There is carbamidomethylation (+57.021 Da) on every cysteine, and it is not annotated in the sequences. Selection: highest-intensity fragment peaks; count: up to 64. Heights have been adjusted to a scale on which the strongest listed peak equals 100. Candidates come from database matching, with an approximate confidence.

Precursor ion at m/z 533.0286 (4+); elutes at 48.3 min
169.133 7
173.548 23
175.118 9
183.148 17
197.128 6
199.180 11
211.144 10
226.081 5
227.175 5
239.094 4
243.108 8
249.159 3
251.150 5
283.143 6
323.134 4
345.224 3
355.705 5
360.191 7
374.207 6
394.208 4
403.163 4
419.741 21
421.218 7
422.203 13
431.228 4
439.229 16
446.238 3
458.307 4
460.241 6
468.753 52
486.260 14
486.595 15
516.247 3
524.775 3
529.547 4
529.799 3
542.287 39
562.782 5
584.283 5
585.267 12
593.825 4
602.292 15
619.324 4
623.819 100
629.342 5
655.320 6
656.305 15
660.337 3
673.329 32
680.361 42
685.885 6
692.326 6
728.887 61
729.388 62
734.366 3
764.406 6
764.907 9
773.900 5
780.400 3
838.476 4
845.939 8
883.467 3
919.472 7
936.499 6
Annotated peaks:
y1 +R: 175.118
y5²⁺: 355.705
y7 +PE: 936.499
y7²⁺: 468.753
y8²⁺ +F: 542.287
y9²⁺ +Y: 623.819
y10²⁺ +L: 680.361
y11²⁺ +P: 728.887
y11³⁺: 486.260
y12²⁺ +A: 764.406
y13²⁺ +Y: 845.939
b2 +QN: 243.108
b4 +PV: 439.229
b5 +Y: 602.292
b6 +A: 673.329
b8 +PL: 883.467
y7-NH3: 919.472
y7-NH3²⁺: 460.241
b2-NH3: 226.081
b3-NH3: 323.134
b4-H2O: 421.218
b4-NH3: 422.203
b5-H2O: 584.283
b5-NH3: 585.267
b6-H2O: 655.320
b6-NH3: 656.305
internal PV-CO: 169.133
internal PL-CO: 183.148
internal PV: 197.128
internal PL: 211.144
internal LH: 251.150
internal PVY: 360.191
internal PLY: 374.207
internal PVYA: 431.228
y11³⁺ 13C: 486.595
y11²⁺ 13C: 729.388
y12²⁺ 13C: 764.907
Proposed peptide: QNPVYAPLYFPEELHRR (confidence 0.99)
Mods: none
Molecular formula: C99H145N27O26
Monoisotopic mass: 2128.0854 Da
Intensity explained: 81%
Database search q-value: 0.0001
Species: Mus musculus

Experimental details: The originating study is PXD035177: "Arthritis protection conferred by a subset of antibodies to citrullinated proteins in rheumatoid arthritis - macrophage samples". Species sampled: Mus musculus. LPS-stimulated macrophage membrane/cytosolic protein extract immunoprecipitated with biotinylated antibodies on streptavidin beads; DTT/iodoacetamide, trypsin digestion, C18 desalting; nanoLC C18 50 cm, 80 min gradient, Orbitrap Fusion Lumos. The sample: material: macrophage protein extract; treatment: LPS stimulation overnight; dose: 500 ng/ml LPS; extract: immunoprecipitation with biotinylated monoclonal antibody. The protease here was trypsin. Spectra from Orbitrap Fusion Lumos, fragmentation method HCD.